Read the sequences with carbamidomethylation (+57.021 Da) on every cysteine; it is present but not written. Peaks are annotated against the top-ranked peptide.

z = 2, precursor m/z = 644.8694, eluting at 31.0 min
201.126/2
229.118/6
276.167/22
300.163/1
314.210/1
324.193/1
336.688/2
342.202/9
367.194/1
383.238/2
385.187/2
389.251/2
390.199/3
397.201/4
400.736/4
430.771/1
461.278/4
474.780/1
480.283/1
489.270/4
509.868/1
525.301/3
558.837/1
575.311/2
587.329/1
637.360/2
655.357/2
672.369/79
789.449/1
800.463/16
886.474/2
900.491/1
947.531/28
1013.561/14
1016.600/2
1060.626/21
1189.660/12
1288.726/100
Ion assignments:
276.167 → y2+ +TR
575.311 → y5+ +AID
672.369 → y6+ +P
336.688 → y6++
800.463 → y7+ +K
400.736 → y7++
947.531 → y8+ +F
1060.626 → y9+ +I
1189.660 → y10+ +E
229.118 → b2+ +VE
342.202 → b3+ +I
489.270 → b4+ +F
1013.561 → b9+
324.193 → b3-H2O+
201.126 → a2+
314.210 → a3+
461.278 → a4+
1288.726 → p+
Leading candidate: VEIFKPAIDTR (99%)
PTMs: none; Theoretical neutral mass: 1287.7187 Da; Precursor error: +4.3 ppm; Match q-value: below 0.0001; From protein: Thymidine kinase (tdk, A5FME9); Protein's organism: Flavobacterium johnsoniae; Residues whose order the peaks leave open: A7-D9, T10-R11

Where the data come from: Taxon: Flavobacterium johnsoniae. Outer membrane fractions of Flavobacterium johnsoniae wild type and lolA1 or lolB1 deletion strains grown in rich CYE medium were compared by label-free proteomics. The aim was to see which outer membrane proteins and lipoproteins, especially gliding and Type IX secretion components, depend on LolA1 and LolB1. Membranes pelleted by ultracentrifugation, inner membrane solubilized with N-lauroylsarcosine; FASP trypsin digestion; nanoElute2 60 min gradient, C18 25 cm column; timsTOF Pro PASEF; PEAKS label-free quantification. The proteins were cleaved with trypsin. Acquisition was done on timsTOF Pro.